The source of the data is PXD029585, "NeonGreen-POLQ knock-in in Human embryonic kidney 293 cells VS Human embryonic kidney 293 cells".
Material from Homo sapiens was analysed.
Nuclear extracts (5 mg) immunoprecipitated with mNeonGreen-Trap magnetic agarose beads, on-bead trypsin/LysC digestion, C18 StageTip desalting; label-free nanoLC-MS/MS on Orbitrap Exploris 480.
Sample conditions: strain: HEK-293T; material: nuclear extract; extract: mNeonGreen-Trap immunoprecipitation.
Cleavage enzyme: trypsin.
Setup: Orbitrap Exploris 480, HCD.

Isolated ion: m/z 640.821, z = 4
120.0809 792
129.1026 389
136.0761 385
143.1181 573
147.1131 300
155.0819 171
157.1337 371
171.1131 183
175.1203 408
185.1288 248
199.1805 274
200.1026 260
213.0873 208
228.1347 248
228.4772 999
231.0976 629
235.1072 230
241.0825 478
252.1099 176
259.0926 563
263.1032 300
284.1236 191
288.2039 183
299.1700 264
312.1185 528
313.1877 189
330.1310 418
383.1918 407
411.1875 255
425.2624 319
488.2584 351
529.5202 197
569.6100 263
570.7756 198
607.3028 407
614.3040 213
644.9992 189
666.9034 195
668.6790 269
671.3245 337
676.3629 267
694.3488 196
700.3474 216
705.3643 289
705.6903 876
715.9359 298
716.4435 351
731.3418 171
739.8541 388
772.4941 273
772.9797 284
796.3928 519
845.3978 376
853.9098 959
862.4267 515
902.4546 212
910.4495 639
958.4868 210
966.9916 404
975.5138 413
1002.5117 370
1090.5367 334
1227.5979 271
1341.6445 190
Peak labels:
ion	m/z
y1	175.1203
y2	288.2039
y3	425.2624
y5	676.3629
y7	862.4267
y8	975.5138
y8++	488.2584
y9	1090.5367
y10	1227.5979
y10++	614.3040
y11	1341.6445
y11++	671.3245
y12++	739.8541
y13++	796.3928
y14++	853.9098
y14+++	569.6100
y15++	910.4495
y15+++	607.3028
y16++	966.9916
y16+++	644.9992
y17++	1002.5117
y17+++	668.6790
b2	259.0926
b3	330.1310
y7-NH3	845.3978
y8-NH3	958.4868
y12-NH3++	731.3418
b2-H2O	241.0825
b3-H2O	312.1185
b4-H2O	411.1875
a2	231.0976
int(AV-CO)	143.1181
int(AL-CO)	157.1337
int(AV)	171.1131
int(AL)	185.1288
int(QA)	200.1026
int(VQ)	228.1347
int(HN)	252.1099
int(AVQ)	299.1700
int(QAL)	313.1877
Best candidate: EEAVQALIDLHNHDLGENHHLR
P(correct): 0.99
Other possibilities: none found
Observed mass: 2559.255 Da
Specificity: one end was not made by the enzyme
Stretches of unproven order: V4-Q5, G16-E17, N18-H19